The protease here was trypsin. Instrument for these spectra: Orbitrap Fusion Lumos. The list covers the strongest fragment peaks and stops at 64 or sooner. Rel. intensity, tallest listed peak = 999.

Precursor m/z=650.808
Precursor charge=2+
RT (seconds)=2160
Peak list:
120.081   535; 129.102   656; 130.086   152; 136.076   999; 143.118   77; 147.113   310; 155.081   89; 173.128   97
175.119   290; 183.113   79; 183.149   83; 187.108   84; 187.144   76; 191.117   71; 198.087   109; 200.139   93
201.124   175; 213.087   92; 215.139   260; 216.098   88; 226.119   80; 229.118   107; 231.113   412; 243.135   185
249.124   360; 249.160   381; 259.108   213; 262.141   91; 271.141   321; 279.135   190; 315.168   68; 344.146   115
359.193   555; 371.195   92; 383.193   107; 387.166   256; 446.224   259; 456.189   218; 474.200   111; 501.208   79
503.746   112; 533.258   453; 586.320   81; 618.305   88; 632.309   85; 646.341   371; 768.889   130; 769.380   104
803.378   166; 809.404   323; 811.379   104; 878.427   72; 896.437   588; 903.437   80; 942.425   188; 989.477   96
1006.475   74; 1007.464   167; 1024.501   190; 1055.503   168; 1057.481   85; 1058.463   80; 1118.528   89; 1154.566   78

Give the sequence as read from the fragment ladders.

The precursor at m/z 650.808 with charge 2+ has a neutral mass of 1299.601 Da.

We read the y series from the C-terminus, starting from water plus a proton (19.018):
y1 147.113: +128.095 = K
y2 262.141: +115.028 = D
y3 359.193: +97.052 = P
y4 446.224: +87.031 = S
y5 533.258: +87.034 = S
y6 646.341: +113.083 = L/I
y7 809.404: +163.063 = Y
y8 896.437: +87.033 = S
y9 1024.501: +128.064 = Q
Going from the last y ion to the whole peptide (MH+): 276.11 = maybe E + F; order not shown

Result: [gap 276.11]QSYLSSPDK, incomplete where a mass is shown. Mass does not tell L from I, so L stands for either.

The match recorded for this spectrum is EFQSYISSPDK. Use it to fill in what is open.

276.11 = EF (calculated 276.111)
Whole peptide: calculated 1299.598 Da, measured 1299.601.

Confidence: very high
Peak assignments:
- immonium Y, 136.076
- y(1)-H2O, 129.102
- y(8), 896.437
- y(3), 359.193
- immonium F, 120.081
- y(5), 533.258
- y(6), 646.341
- a(2), 249.124
- y(7), 809.404
- y(1), 147.113
- y(4), 446.224
- b(3)-H2O, 387.166
- b(2)-H2O, 259.108
- y(9), 1024.501
- b(8), 942.425
- int. IS, 201.124
- y(9)-NH3, 1007.464
- y(1)-NH3, 130.086
- y(9)-H2O^2, 503.746
- b(4)-H2O, 474.200
- int. QS-H2O, 198.087
- int. IS-CO, 173.128
- int. PD, 213.087
- y(2), 262.141
- int. QS, 216.098
- int. IS-H2O, 183.113
- y(9)-H2O, 1006.475
- y(8)-H2O, 878.427